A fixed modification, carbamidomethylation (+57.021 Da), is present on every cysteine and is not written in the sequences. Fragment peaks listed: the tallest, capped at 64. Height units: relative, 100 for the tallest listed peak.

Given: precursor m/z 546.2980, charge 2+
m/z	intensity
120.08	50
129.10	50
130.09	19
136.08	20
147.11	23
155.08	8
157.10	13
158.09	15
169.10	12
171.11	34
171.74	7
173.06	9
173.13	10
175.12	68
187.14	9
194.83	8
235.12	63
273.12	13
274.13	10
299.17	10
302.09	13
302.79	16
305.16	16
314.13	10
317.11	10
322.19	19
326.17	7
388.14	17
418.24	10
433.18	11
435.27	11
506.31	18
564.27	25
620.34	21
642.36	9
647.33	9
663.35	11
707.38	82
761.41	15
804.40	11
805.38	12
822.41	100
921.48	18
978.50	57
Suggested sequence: LGVDSNALFR (confidence 99%)
Modifications: none
Theoretical neutral mass: 1090.5771 Da
Precursor error: +4.0 ppm
Share of listed intensity explained: 64%
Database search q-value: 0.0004
Measured neutral mass: 1090.581 Da
Order not fixed by the main ion series: S5-N6
Annotated peaks: imm(F) = 120.08, int GV-28 = 129.10, int GV = 157.10, y1-17 = 158.09, b2 = 171.11, y1 = 175.12, int SNA = 273.12, y2-17 = 305.16, int DSN = 317.11, y2 = 322.19, int DSNA = 388.14, y3-17 = 418.24, y3 = 435.27, y4 = 506.31, y6 = 707.38, y7-18 = 804.40, y7-17 = 805.38, y7 = 822.41, y8 = 921.48, y9 = 978.50

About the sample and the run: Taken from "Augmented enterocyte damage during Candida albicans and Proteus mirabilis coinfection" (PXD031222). The study's record names Candida albicans and Proteus mirabilis HI4320. Proteins were subjected to digestion with trypsin. Mass spectrometer: Q Exactive HF.